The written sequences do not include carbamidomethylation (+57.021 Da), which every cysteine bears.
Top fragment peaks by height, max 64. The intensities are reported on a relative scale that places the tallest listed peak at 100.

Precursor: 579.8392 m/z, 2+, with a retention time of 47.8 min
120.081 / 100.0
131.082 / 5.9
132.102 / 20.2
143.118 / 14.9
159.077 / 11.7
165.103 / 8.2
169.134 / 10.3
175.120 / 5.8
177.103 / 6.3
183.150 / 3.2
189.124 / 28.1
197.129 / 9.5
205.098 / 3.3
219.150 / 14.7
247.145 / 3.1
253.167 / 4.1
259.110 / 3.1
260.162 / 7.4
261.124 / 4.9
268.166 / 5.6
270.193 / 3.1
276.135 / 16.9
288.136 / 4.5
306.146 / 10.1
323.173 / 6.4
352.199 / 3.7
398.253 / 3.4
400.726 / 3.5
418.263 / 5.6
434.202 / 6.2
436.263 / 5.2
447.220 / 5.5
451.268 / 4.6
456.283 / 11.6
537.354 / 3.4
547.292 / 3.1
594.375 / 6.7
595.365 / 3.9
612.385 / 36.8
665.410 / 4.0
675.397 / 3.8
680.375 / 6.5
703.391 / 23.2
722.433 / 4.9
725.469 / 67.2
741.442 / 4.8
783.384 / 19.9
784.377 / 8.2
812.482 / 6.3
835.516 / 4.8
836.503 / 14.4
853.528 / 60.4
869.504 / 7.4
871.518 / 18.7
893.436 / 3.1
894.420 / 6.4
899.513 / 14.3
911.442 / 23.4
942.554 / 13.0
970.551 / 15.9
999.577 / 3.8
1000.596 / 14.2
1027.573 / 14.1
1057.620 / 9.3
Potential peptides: {"TGFQLRPVAGL": "near certain"}
Modified residues: none
Formula: C53H87N15O14
Backbone bonds with an ion: 10 of 10
Stretches of unproven order: none
Ions assigned:
120.081 / 100.0 (immonium F)
131.082 / 5.9 (a_2)
132.102 / 20.2 (y_1)
143.118 / 14.9 (?)
159.077 / 11.7 (b_2)
165.103 / 8.2 (?)
169.134 / 10.3 (int PV-CO)
175.120 / 5.8 (?)
177.103 / 6.3 (int GF-CO)
183.150 / 3.2 (?)
189.124 / 28.1 (y_2)
197.129 / 9.5 (int PV)
205.098 / 3.3 (int GF)
219.150 / 14.7 (?)
247.145 / 3.1 (?)
253.167 / 4.1 (?)
259.110 / 3.1 (?)
260.162 / 7.4 (y_3)
261.124 / 4.9 (?)
268.166 / 5.6 (int PVA)
270.193 / 3.1 (int LR)
276.135 / 16.9 (int FQ)
288.136 / 4.5 (b_3-H2O)
306.146 / 10.1 (b_3)
323.173 / 6.4 (?)
352.199 / 3.7 (b_6++)
398.253 / 3.4 (int QLR)
400.726 / 3.5 (b_7++)
418.263 / 5.6 (?)
434.202 / 6.2 (b_4)
436.263 / 5.2 (?)
447.220 / 5.5 (?)
451.268 / 4.6 (?)
456.283 / 11.6 (y_5)
537.354 / 3.4 (?)
547.292 / 3.1 (b_5)
594.375 / 6.7 (?)
595.365 / 3.9 (?)
612.385 / 36.8 (y_6)
665.410 / 4.0 (?)
675.397 / 3.8 (a_6)
680.375 / 6.5 (?)
703.391 / 23.2 (b_6)
722.433 / 4.9 (?)
725.469 / 67.2 (y_7)
741.442 / 4.8 (?)
783.384 / 19.9 (?)
784.377 / 8.2 (?)
812.482 / 6.3 (?)
835.516 / 4.8 (?)
836.503 / 14.4 (y_8-NH3)
853.528 / 60.4 (y_8)
869.504 / 7.4 (?)
871.518 / 18.7 (a_8)
893.436 / 3.1 (?)
894.420 / 6.4 (?)
899.513 / 14.3 (b_8)
911.442 / 23.4 (?)
942.554 / 13.0 (a_9)
970.551 / 15.9 (b_9)
999.577 / 3.8 (a_10)
1000.596 / 14.2 (y_9)
1027.573 / 14.1 (b_10)
1057.620 / 9.3 (y_10)

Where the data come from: The sample was sourced from Homo sapiens. The technique used to fragment the peptides was HCD.